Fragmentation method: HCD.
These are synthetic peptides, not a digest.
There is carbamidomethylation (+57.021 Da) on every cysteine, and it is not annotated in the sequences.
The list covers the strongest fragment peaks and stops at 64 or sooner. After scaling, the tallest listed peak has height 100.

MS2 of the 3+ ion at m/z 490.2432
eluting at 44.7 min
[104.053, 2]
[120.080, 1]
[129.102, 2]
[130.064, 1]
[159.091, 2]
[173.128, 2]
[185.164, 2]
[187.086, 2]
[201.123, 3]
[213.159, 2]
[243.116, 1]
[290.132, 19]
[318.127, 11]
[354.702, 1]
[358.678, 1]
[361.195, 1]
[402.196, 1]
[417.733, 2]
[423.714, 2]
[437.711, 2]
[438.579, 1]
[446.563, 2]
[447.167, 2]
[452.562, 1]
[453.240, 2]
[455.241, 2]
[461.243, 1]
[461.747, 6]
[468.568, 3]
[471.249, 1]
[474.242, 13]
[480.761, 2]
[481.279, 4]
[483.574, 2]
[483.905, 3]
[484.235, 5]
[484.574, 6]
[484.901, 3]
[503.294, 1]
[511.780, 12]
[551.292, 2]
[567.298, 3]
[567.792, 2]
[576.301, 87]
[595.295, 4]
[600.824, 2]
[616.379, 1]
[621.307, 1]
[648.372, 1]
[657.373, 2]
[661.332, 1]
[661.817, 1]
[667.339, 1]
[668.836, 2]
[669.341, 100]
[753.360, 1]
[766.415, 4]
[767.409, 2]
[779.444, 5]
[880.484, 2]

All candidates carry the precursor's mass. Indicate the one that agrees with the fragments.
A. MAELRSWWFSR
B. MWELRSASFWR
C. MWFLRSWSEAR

B, namely MWELRSASFWR.

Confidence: near certain, 99%
Assigned peaks: 669.341 (y10++), 576.301 (y9++), 290.132 (a2+), 511.780 (y8++), 318.127 (b2+), 484.574 (prec-NH3+++), 484.235 (prec-H2O+++), 595.295 (y4+), 567.298 (y9-H2O++), 567.792 (y9-NH3++), 446.563 (y10+++), 104.053 (imm. M), 159.091 (imm. W), 447.167 (b3+), 455.241 (y7++), 437.711 (b7++), 753.360 (y6+), 120.080 (imm. F), 358.678 (b5++), 402.196 (b6++), 361.195 (y2+)